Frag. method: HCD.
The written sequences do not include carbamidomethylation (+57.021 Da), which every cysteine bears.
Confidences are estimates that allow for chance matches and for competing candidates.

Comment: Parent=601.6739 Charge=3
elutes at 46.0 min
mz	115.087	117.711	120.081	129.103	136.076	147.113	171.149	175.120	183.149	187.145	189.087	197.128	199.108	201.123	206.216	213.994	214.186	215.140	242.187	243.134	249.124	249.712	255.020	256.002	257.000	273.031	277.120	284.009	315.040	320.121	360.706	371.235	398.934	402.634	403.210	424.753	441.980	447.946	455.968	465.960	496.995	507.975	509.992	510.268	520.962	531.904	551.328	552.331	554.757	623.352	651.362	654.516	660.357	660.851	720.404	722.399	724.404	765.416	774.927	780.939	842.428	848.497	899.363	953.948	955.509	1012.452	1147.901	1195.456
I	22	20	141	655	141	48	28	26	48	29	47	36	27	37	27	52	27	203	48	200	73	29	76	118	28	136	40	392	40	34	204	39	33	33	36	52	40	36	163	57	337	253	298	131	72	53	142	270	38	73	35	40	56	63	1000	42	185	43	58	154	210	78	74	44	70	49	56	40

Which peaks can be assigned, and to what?
175.120,y1 +R
510.268,y4 +TSF
623.352,y5 +L
720.404,y6 +P
360.706,y6(2+)
848.497,y7 +K
424.753,y7(2+)
660.357,y11(2+)
724.404,y12(2+) +K
780.939,y13(2+) +L
520.962,y13(3+)
243.134,b2 +LE
842.428,b7
955.509,b8 +I
215.140,a2
120.081,immonium F

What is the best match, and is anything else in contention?
LELKENDIKPLTSFR
Est. probability: 0.99
Other contenders: n/a